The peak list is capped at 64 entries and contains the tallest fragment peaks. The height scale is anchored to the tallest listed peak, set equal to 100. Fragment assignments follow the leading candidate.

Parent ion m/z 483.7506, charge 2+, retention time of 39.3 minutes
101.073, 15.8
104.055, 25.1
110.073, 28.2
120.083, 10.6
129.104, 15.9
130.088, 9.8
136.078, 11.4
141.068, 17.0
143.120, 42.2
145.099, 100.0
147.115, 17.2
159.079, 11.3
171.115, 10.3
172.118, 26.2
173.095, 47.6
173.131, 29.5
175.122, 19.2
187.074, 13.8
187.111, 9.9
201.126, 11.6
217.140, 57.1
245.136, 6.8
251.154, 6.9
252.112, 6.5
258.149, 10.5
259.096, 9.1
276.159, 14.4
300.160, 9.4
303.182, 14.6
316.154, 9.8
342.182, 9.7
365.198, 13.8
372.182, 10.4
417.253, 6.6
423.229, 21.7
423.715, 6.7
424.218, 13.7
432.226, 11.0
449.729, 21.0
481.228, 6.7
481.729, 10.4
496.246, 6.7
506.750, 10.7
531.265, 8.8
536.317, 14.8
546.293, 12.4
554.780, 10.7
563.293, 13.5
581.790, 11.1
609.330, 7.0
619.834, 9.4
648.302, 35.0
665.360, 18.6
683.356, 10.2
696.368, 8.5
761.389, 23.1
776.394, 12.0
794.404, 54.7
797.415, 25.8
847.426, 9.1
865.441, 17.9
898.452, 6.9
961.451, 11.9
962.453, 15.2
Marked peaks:
ion	m/z
imm F	120.083
y1-H2O	129.104
y1-NH3	130.088
a2	145.099
y1	147.115
b2	173.095
y2-H2O	258.149
y2	276.159
int. EEL	372.182
y3	423.229
y7-H2O++	424.218
y4	536.317
y5	665.360
y6-H2O	776.394
y6	794.404
y7-H2O	847.426
y7	865.441
Top candidate: TAEELFEK
Reliability: 99%
Alternatives: -
Modifications: none; Calculated monoisotopic mass: 965.4706 Da; Mass error: +16.6 ppm; Residues the ladder does not order: none
Apparently also in the isolation window: ADVTVDYHEIER (3+), giving y1 175.122, b2 187.074, y3 417.253, y4 546.293, y5 683.356, y7 961.451

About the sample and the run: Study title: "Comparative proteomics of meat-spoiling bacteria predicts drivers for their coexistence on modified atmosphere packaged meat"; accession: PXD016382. Experimental condition: material: bacterial cells; medium: meat simulation medium; time: exponential growth phase. Proteolysis was carried out with trypsin. Setup: Q Exactive HF-X, HCD.